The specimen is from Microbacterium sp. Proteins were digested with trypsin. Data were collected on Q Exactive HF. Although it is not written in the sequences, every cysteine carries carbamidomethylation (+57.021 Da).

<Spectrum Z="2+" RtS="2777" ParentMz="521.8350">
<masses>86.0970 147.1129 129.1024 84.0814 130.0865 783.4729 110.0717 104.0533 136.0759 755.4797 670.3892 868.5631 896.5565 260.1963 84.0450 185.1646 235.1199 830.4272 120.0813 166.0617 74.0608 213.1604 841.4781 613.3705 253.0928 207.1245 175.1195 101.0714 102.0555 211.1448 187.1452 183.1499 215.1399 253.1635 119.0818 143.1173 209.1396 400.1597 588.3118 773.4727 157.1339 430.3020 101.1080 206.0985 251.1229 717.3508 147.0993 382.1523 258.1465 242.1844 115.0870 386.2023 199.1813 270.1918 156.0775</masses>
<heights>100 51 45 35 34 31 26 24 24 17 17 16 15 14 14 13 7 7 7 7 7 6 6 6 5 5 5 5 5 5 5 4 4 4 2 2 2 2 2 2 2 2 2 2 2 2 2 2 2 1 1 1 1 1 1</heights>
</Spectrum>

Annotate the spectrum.
86.0970 = L/I immonium, 147.1129 = y1, 129.1024 = y1-18, 84.0814 = K-17 immonium, 130.0865 = y1-17, 783.4729 = b7, 755.4797 = a7, 670.3892 = b6, 868.5631 = a8, 896.5565 = b8, 260.1963 = y2, 84.0450 = E-18 immonium, 74.0608 = T immonium, 613.3705 = b5, 102.0555 = E immonium, 187.1452 = internal-TL-28, 215.1399 = internal-TL, 253.1635 = b2-17, 773.4727 = y7, 430.3020 = y4, 101.1080 = K immonium, 242.1844 = y2-18, 270.1918 = b2

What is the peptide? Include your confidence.
IRTLEGLLK 0.99

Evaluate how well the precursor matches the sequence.
theoretical_mz=521.8346; error=+0.8 ppm.

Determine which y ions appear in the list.
y1, y2, y4 and y7.